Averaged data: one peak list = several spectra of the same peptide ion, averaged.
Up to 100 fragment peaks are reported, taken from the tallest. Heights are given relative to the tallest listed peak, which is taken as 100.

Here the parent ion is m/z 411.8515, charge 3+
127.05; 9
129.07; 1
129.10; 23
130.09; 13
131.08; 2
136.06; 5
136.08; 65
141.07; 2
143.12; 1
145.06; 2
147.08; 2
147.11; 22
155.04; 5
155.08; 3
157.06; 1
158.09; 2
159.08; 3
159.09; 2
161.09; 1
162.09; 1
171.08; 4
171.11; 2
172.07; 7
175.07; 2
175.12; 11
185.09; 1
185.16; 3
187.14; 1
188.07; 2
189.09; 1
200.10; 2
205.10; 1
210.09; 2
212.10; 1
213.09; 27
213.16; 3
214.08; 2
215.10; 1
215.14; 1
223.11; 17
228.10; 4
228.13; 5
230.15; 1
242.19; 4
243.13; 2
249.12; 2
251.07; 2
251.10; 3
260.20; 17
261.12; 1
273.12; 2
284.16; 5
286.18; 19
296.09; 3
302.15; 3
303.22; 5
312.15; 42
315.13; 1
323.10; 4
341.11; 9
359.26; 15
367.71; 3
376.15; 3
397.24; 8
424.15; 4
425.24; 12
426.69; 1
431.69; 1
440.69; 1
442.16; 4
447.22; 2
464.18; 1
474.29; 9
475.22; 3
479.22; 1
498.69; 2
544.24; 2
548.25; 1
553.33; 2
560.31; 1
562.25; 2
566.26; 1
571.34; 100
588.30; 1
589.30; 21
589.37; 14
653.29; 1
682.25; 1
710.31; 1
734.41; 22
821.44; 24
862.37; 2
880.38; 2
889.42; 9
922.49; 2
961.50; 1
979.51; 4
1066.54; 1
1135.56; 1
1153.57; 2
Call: S(ph)SGTSYPDVLK
Confidence: 60%
Other possibilities: SS(ph)GTSYPDVLK, 35%
Same sequence; the site is what is uncertain.
Explained peaks (first sequence):
mz,ion
147.11,y1
260.20,y2
359.26,y3
474.29,y4
571.34,y5
286.18,y5^2
734.41,y6
367.71,y6^2
821.44,y7
922.49,y8
979.51,y9
1066.54,y10
129.10,y1-18
130.09,y1-17
242.19,y2-18
553.33,y5-18
961.50,y9-18
157.06,b2-98
214.08,b3-98
315.13,b4-98
127.05,internal SG-18
131.08,internal GT-28
141.07,internal GT-18
145.06,internal SG
159.08,internal GT
161.09,internal TS-28
171.08,internal TS-18
185.09,internal PD-28
185.16,internal VL-28
189.09,internal TS
213.09,internal PD
213.16,internal VL
215.10,internal DV
223.11,internal SY-28
251.10,internal SY
261.12,internal YP
312.15,internal PDV
376.15,internal YPD
425.24,internal PDVL
475.22,internal YPDV
136.08,immonium Y

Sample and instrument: In terms of species, the sample is from Escherichia coli. Ion dissociation was performed by HCD.